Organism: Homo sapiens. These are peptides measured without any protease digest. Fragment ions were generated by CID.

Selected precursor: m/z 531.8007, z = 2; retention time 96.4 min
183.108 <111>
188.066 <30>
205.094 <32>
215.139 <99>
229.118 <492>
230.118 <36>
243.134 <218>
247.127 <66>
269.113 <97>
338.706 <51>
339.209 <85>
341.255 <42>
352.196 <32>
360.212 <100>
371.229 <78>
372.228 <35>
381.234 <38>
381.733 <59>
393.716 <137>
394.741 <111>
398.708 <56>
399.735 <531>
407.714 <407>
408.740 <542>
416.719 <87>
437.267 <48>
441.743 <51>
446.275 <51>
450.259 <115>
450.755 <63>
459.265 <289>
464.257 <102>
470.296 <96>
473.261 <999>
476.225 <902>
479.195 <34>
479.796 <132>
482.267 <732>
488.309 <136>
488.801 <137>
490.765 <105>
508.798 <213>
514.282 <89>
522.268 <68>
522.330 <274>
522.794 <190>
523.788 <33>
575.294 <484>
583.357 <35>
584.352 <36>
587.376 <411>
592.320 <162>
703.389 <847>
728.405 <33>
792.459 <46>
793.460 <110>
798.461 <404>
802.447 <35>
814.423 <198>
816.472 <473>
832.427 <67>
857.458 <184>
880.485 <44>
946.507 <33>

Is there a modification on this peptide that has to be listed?
None to report.

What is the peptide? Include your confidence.
GRFDVKIEV
Certainty: 99%

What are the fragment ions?
473.261 (b8++), 476.225 (b4), 703.389 (b6), 408.740 (b7++), 399.735 (b7-H2O++), 229.118 (y2-H2O), 575.294 (b5), 816.472 (b7), 587.376 (y5), 798.461 (b7-H2O), 243.134 (internal-IE), 522.794 (prec-H2O++), 488.309 (y4), 464.257 (b8-H2O++), 360.212 (y3), 215.139 (internal-IE-CO), 470.296 (y4-H2O), 371.229 (internal-KIE), 247.127 (y2), 341.255 (internal-VKI), 352.196 (b6++)

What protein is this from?
Sodium/potassium-transporting ATPase subunit beta-1 (ATP1B1, P05026), residues 293 to 301.